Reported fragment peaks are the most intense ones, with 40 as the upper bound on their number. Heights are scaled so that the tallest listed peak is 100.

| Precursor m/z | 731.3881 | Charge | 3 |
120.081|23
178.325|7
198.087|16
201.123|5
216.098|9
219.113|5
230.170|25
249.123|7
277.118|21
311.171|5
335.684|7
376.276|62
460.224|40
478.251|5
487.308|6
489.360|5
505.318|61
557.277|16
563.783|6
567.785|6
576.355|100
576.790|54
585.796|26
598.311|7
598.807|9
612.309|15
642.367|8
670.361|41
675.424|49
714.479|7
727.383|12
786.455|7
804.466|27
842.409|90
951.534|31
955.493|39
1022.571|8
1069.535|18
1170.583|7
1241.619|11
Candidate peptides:
1. [+229.1629]-DDPIGN[+0.9840]LNTAFEVAEK[+229.1629], 0.99
Modifications: a TMT 6/10/11-plex tag on the N-terminus, deamidation on N6 and a TMT 6/10/11-plex tag on K16 | Molecular formula: C91[13C]8H156N20[15N]2O33 | Calculated monoisotopic mass: 2191.1414 Da | Precursor error: +0.5 ppm | Explained intensity: 82% | Bond coverage: 14 of 15 | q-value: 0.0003 | Source protein: Alpha-actinin-3 (Actn3, O88990) | Residues: 212-227 | Organism: Mus musculus | Neutral mass: 2191.142 Da | Residues whose order the peaks leave open: D1-D2
Peaks accounted for:
120.081|23 = Imm-F
178.325|7 = unassigned
198.087|16 = internal NT-18
201.123|5 = unassigned
216.098|9 = internal NT
219.113|5 = internal AF
230.170|25 = intact tag
249.123|7 = internal FE-28
277.118|21 = internal FE
311.171|5 = unassigned
335.684|7 = unassigned
376.276|62 = y1
460.224|40 = b2
478.251|5 = unassigned
487.308|6 = y2-18
489.360|5 = unassigned
505.318|61 = y2
557.277|16 = b3
563.783|6 = unassigned
567.785|6 = unassigned
576.355|100 = y3
576.790|54 = unassigned
585.796|26 = unassigned
598.311|7 = unassigned
598.807|9 = unassigned
612.309|15 = unassigned
642.367|8 = a4
670.361|41 = b4
675.424|49 = y4
714.479|7 = unassigned
727.383|12 = b5
786.455|7 = y5-18
804.466|27 = y5
842.409|90 = b6
951.534|31 = y6
955.493|39 = b7
1022.571|8 = y7
1069.535|18 = b8
1170.583|7 = b9
1241.619|11 = b10

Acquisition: The material is from Mus musculus. Tissue proteins extracted, trypsin digested, TMT 10-plex labeled and pooled; acetyl-lysine immunoaffinity enrichment, then TiO2 phosphopeptide enrichment of flow-through; 2D nanoLC-MS/MS on Dionex UltiMate 3000 with Orbitrap Fusion Lumos, MS2 quantification. Recorded for this sample: strain: C57BL/6J; material: quadriceps muscle; extract: TiO2 phosphopeptide enrichment (acetyl-lysine flow-through); sex: male; mixed groups: young, aged, aged + Corylin, pooled reference. The protease here was trypsin. Spectra from Orbitrap Fusion Lumos.